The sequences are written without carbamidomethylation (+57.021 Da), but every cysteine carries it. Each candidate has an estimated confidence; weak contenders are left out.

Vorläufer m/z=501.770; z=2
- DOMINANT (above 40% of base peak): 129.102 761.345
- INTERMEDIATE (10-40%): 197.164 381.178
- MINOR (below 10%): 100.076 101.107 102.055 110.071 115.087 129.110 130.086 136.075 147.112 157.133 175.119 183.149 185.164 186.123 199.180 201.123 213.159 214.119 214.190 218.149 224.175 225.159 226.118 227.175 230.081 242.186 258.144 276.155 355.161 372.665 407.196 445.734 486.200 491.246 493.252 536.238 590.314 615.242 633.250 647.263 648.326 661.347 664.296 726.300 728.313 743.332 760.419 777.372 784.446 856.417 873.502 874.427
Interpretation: KLPQEMEK [firm, 99%]
Mods: none | Elemental formula: C43H75N11O14S | Matched intensity: 78% | Order not shown by the fragments: none
Peak annotations: 101.11 a(1), 102.06 immonium E, 129.10 y(1)-H2O, 130.09 y(1)-NH3, 147.11 y(1), 214.19 a(2), 224.18 b(2)-H2O, 225.16 b(2)-NH3, 226.12 PQ internal, 242.19 b(2), 258.14 y(2)-H2O, 276.16 y(2), 355.16 PQE internal, 372.67 y(6)-NH3²⁺, 381.18 y(6)²⁺, 407.20 y(3), 486.20 PQEM internal, 493.25 parent-NH3²⁺, 536.24 y(4), 615.24 PQEME internal, 647.26 y(5)-NH3, 664.30 y(5), 743.33 y(6)-H2O, 761.35 y(6), 856.42 b(7), 874.43 y(7)

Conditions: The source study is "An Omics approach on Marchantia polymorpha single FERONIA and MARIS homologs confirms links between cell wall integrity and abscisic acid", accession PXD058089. The sample was sourced from Marchantia polymorpha. Digested with trypsin. Spectra from Q Exactive Plus, fragmentation method HCD.